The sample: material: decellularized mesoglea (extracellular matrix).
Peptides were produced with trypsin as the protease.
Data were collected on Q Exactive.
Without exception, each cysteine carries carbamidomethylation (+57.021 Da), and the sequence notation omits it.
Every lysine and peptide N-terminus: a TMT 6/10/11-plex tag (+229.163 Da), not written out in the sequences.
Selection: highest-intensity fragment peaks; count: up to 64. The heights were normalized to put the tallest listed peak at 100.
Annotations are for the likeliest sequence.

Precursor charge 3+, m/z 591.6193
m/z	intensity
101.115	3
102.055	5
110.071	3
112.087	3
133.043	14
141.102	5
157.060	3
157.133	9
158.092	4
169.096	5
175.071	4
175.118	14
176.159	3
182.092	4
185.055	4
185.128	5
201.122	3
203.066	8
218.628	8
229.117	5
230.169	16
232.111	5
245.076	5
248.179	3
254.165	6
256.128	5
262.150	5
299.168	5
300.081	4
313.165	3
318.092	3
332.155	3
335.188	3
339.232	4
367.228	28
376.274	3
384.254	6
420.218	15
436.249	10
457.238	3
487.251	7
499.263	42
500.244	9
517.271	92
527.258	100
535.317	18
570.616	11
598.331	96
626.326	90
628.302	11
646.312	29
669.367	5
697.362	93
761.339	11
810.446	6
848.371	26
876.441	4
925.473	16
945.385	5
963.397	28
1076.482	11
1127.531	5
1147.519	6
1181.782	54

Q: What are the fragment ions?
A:
175.118 → y1
262.150 → y2
420.218 → y4
517.271 → y5
646.312 → y6
761.339 → y7
848.371 → y8
963.397 → y9
1076.482 → y10
1147.519 → y11
367.228 → b1
527.258 → b2
626.326 → b3
697.362 → b4
810.446 → b5
925.473 → b6
1127.531 → b8
158.092 → y1-NH3
332.155 → y3-NH3
500.244 → y5-NH3
628.302 → y6-H2O
945.385 → y9-H2O
339.232 → a1
499.263 → a2
598.331 → a3
669.367 → a4
141.102 → internal PA-CO
157.060 → internal SS-H2O
157.133 → internal AL-CO
169.096 → internal PA
175.071 → internal SS
185.055 → internal DS-H2O
185.128 → internal AL
201.122 → internal LD-CO
203.066 → internal DS
229.117 → internal LD
245.076 → internal DE
256.128 → internal PAS
300.081 → internal DSD-H2O
318.092 → internal DSD
102.055 → immonium E
110.071 → immonium H
112.087 → immonium R-NH3
133.043 → immonium C(cam)
230.169 → tag ion

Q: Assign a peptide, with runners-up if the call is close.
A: HCVALDSDEPASSR
Conf.: 0.99
Could also be: none

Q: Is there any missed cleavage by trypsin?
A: None.

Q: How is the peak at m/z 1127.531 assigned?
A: m/z 1127.531 is b8: the first 8 residues (HCVALDSD), charge 1+.

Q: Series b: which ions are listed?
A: b1, b2, b3, b4, b5, b6 and b8.

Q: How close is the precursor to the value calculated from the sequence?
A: Referenced to the computed m/z of 591.6193, the error is -0.1 ppm.